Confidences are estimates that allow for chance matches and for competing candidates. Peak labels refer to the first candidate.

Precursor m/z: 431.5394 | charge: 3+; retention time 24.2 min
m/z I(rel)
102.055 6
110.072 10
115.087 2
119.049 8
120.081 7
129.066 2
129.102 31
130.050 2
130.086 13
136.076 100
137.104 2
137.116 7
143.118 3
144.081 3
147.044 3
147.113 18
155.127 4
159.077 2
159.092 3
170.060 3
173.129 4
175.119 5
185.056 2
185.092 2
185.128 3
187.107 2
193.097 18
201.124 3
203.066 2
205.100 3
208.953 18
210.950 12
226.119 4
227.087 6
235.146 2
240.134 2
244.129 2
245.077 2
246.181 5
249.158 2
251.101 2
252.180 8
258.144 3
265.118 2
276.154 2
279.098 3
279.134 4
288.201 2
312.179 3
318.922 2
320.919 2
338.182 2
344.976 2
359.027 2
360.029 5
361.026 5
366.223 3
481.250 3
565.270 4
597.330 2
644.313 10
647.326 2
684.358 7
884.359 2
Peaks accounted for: {"y1": 147.113, "y2": 246.181, "y5": 597.330, "y6": 684.358, "y10^2+": 565.270, "b2": 279.098, "b8": 884.359, "y1-H2O": 129.102, "y1-NH3": 130.086, "a2": 251.101, "imm. Y": 136.076}
Proposed peptides:
- YN[Deamidated]SDKSSTYVK (0.99)
Modifications: deamidation on N2 | Mass error: +2.4 ppm | Cleavages seen: 7 of 10 | Protein match: Cathepsin D (CTSD, P07339) | Organism: Homo sapiens | Observed mass: 1291.596 Da

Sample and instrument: The biological material was derived from Homo sapiens. Deep proteomic profiling of 40 formalin-fixed paraffin-embedded breast tumours of three subtypes (oestrogen/progesterone receptor positive, Her2 positive and triple negative) to find subtype-specific protein networks and a predictive protein signature. Each tumour was spiked with a heavy-labelled super-SILAC mix of breast cell lines and fractionated into about six peptide fractions. The super-SILAC mix was also run alone. Proteins were subjected to digestion with trypsin. Fragmentation method: HCD.